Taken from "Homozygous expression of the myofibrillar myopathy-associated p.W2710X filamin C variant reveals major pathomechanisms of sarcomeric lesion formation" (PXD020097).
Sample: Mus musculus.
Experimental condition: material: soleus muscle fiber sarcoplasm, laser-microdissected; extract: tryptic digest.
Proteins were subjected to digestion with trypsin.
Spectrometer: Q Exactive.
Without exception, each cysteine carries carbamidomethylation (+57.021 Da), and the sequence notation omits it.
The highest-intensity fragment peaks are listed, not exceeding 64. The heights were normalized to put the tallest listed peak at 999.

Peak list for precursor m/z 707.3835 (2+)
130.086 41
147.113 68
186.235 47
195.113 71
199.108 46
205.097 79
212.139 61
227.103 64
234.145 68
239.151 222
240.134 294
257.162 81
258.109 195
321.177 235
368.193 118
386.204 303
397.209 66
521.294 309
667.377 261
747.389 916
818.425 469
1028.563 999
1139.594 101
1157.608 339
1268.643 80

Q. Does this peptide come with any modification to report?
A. None to report.

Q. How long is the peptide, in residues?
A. Length: 13 residues.

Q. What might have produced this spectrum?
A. KQEPIAPESISSK (prob. 0.99)

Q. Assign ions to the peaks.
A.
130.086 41 y1-17
147.113 68 y1
186.235 47 ?
195.113 71 ?
199.108 46 int. EP-28
205.097 79 ?
212.139 61 ?
227.103 64 int. EP
234.145 68 y2
239.151 222 b2-18
240.134 294 b2-17
257.162 81 b2
258.109 195 int. QE
321.177 235 y3
368.193 118 b3-18
386.204 303 b3
397.209 66 ?
521.294 309 y5
667.377 261 b6
747.389 916 y7
818.425 469 y8
1028.563 999 y10
1139.594 101 y11-18
1157.608 339 y11
1268.643 80 y12-17

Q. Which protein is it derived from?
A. Titin (Ttn, A2ASS6), residues 34628 to 34640.

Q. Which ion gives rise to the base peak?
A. The identity of the m/z 1028.563 peak is y10: the last 10 residues (PIAPESISSK), charge 1+.

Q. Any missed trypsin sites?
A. The missed-cleavage count is 1, with no cut after K1.